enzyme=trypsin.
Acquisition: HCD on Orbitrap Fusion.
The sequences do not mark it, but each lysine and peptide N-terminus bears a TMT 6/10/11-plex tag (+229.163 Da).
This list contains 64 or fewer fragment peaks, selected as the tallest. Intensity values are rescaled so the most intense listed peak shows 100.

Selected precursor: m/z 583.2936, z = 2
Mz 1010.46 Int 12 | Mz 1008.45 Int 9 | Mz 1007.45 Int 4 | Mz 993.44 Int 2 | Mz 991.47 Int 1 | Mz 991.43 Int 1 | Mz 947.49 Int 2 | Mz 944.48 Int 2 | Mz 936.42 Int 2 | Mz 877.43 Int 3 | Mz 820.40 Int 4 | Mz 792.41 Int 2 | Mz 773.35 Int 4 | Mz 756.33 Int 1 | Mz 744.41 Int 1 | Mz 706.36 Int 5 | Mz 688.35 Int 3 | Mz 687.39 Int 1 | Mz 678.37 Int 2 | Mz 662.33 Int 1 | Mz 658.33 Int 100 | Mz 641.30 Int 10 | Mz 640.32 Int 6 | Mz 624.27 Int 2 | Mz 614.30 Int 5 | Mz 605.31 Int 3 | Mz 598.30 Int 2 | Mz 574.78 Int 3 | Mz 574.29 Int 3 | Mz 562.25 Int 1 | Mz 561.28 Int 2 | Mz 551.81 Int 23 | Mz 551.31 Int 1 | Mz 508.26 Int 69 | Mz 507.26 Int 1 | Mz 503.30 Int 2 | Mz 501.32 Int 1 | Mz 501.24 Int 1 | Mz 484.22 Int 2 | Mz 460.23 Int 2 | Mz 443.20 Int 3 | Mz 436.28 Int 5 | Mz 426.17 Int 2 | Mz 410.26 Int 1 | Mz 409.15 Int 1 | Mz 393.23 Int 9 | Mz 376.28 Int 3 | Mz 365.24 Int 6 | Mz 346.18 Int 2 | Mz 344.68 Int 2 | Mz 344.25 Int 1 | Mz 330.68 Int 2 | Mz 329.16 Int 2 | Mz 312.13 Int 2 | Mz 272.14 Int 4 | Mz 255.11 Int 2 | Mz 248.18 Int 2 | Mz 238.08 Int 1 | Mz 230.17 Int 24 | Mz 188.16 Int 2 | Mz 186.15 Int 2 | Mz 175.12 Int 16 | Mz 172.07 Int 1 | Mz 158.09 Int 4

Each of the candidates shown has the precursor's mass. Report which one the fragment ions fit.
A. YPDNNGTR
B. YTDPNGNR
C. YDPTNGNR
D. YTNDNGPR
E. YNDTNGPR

Pick C, YDPTNGNR. Number of matched b and y ions: 6 for A, 9 for B, 13 for C, 4 for D and 4 for E.

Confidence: very strong, 99%
Annotated peaks:
y1: 175.12
y3: 346.18
y4: 460.23
y5: 561.28
y6: 658.33
y7: 773.35
b1: 393.23
b2: 508.26
b3: 605.31
b4: 706.36
b5: 820.40
b6: 877.43
b7: 991.47
y1-NH3: 158.09
y2-NH3: 272.14
y3-NH3: 329.16
y4-NH3: 443.20
y6-H2O: 640.32
y6-NH3: 641.30
y7-NH3: 756.33
b4-H2O: 688.35
a1: 365.24
a4: 678.37
a5: 792.41
precursor-H2O²⁺: 574.29
precursor-NH3²⁺: 574.78
int(NG): 172.07
int(PTNGN): 484.22
cleaved tag: 230.17